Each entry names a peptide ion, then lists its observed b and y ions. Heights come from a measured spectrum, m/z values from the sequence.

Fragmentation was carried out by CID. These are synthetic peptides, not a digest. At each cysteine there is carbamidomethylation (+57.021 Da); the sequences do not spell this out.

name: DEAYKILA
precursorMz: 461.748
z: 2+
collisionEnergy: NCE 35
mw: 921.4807
productMz: [678.419,245.077,607.272,417.224,444.318,833.440,316.114,720.356,479.177,203.139,339.713,404.234,360.682]
i: [100,97,52,47,40,37,31,29,14,10,3,3,2]
ion: ["y6","b2","b5","b7^2","y4","b7","b3","b6","b4","y2","y6^2","y7^2","b6^2"]

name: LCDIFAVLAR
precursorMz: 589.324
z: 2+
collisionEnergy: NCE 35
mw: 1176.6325
productMz: [904.525,676.414,359.240,529.346,389.149,502.233,274.122,458.309,819.407,532.781,789.498,649.301,246.156,932.491,720.339,1003.528,1064.556,175.119]
i: [100,84,34,33,32,28,24,23,22,20,19,14,12,12,11,4,4,2]
ion: ["y8","y6","y3","y5","b3","b4","b2","y4","b7","y9^2","y7","b5","y2","b8","b6","b9","y9","y1"]

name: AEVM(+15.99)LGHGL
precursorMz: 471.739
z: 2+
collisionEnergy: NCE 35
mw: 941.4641
productMz: [371.699,742.392,643.323,201.087,383.204,496.288,560.275,447.191,300.155,326.182,436.221,617.296,754.355,406.192,189.123,248.648,322.165,377.681,811.377,871.434]
i: [100,73,52,40,37,33,20,17,14,9,8,5,5,4,3,2,2,2,1,1]
ion: ["y7^2","y7","y6","b2","y4","y5","b5","b4","b3","y3","y8^2","b6","b7","b8^2","y2","y5^2","y6^2","b7^2","b8","y8"]

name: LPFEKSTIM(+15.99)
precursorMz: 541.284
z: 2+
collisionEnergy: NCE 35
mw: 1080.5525
productMz: [484.742,871.423,916.514,724.355,436.215,595.312,166.053,211.144,467.217,803.430,968.476,279.137,458.761,487.255,615.350,358.213]
i: [100,22,10,9,7,7,4,4,4,4,3,2,2,2,2,1]
ion: ["y8^2","y7","b8","y6","y7^2","y5","y1","b2","y4","b7","y8","y2","b8^2","b4","b5","b3"]

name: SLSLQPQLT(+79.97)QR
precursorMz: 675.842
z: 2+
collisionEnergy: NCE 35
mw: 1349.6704
productMz: [822.387,626.351,529.298,575.784,484.192,401.239,632.326,475.726,532.268,597.276,950.445,867.493,288.155,725.334,303.178,754.409,411.697,1063.530,1176.566,201.123,363.171,1150.562,1048.507]
i: [100,58,21,14,9,8,8,7,7,7,7,6,5,5,4,4,3,3,3,2,2,2,1]
ion: ["y6","b6","b5","y9^2","y3","b4","y10^2","y7^2","y8^2","y4","y7","b8","b3","y5","y2","b7","y6^2","y8","b10","b2","y5^2","y9","b9"]

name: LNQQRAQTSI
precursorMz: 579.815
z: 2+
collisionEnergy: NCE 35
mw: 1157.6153
productMz: [839.448,514.268,523.273,940.496,470.752,320.182,466.251,448.240,711.390,640.353,931.496,803.437,219.134,675.378,420.228,519.277,228.134,356.193,1027.528,484.251,402.222]
i: [100,98,50,46,43,34,27,25,25,23,21,18,14,12,11,11,7,7,5,4,2]
ion: ["b7","b9^2","y9^2","b8","b8^2","y3","y8^2","y4","b6","b5","y8","y7","y2","y6","b7^2","y5","b2","b3","b9","b4","y7^2"]

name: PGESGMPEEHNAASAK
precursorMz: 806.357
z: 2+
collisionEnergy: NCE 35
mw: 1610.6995
productMz: [1053.496,559.218,698.358,757.831,664.799,827.401,729.320,1051.415,1241.558,284.124,1236.495,1307.532,561.299,733.304,785.313,1184.536,371.156,618.751,914.356,1328.590,376.219,527.252,654.270,656.271,1165.458,428.178,447.256,583.233,592.772,1394.564,1465.601,305.182,956.443]
i: [100,18,11,11,9,9,7,7,7,6,6,6,5,5,5,5,4,4,4,4,3,3,3,3,3,2,2,2,2,2,2,1,1]
ion: ["y10","b6","y7","y15^2","y13^2","y8","y14^2","b10","y12","b3","b12","b13","y6","b15^2","b8","y11","b4","b12^2","b9","y13","y4","y10^2","b13^2","b7","b11","b5","y5","b11^2","y11^2","b14","b15","y3","y9"]

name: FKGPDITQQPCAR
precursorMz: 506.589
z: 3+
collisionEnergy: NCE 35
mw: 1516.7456
productMz: [487.248,631.298,503.239,658.356,430.245,252.123,621.798,759.357,444.235,380.182,685.846,276.171,887.462,406.187,1015.521,545.272,175.119,246.156,316.153,672.324,593.288,333.192,636.806,167.100,203.597,215.626,556.790]
i: [100,48,42,34,33,30,30,30,28,25,20,16,15,13,10,9,8,8,5,4,3,2,2,1,1,1,1]
ion: ["y8^2","y5","y4","b6","b4","y4^2","y11^2","y6","b8^2","y6^2","y12^2","b2","b8","y3","b9","b5","y1","y2","y5^2","b12^2","y10^2","b3","b11^2","b3^2","y3^2","b4^2","b10^2"]